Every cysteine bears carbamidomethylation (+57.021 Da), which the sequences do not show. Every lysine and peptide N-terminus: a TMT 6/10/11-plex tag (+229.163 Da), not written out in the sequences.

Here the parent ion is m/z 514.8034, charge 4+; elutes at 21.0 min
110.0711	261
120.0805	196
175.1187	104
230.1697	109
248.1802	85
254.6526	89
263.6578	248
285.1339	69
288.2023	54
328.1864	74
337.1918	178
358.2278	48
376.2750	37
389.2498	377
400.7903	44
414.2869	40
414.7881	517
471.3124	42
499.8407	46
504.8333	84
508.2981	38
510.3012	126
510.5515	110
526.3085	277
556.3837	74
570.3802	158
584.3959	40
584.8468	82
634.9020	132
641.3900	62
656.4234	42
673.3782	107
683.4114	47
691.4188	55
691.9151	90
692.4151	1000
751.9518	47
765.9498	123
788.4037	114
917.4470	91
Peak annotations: 175.1187 = y1 +R; 288.2023 = y2 +L; 389.2498 = y3 +T; 526.3085 = y4 +H; 263.6578 = y4²⁺; 673.3782 = y5 +F; 337.1918 = y5²⁺; 788.4037 = y6 +D; 917.4470 = y7 +E; 358.2278 = b2 +AG; 471.3124 = b3 +I; 414.7881 = b4²⁺ +K; 570.3802 = b7²⁺ +PTL; 634.9020 = b8²⁺ +E; 692.4151 = b9²⁺ +D; 765.9498 = b10²⁺ +F; 508.2981 = y4-H2O; 254.6526 = y4-H2O²⁺; 328.1864 = y5-H2O²⁺; 504.8333 = b6-H2O²⁺; 683.4114 = b9-H2O²⁺; 510.3012 = p-H2O⁴⁺; 510.5515 = p-NH3⁴⁺; 285.1339 = FH internal; 110.0711 = imm(H); 120.0805 = imm(F); 230.1697 = intact tag
Likeliest peptide: AGIKPTLEDFHTLR (prob. 99%)
PTMs: only the fixed ones
Molecular formula: C88[13C]8H156N22[15N]2O25
Theoretical neutral mass: 2055.1883 Da
Error: -1.8 ppm
Share of listed intensity explained: 87%
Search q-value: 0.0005
Observed mass: 2055.184 Da
Residues the ladder does not order: A1-G2, P5-L7

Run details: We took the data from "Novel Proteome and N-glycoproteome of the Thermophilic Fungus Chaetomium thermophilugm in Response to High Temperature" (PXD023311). Species of origin: Thermochaetoides thermophila. Recorded for this sample: strain: CGMCC 3.17990; material: mycelium; medium: CCM medium; time: 3 days growth; temperature: 30, 50 and 55 °C mixed in one TMT set; fraction: 16. Peptides were generated by digestion with trypsin. Recorded with HCD fragmentation (instrument: Q Exactive Plus).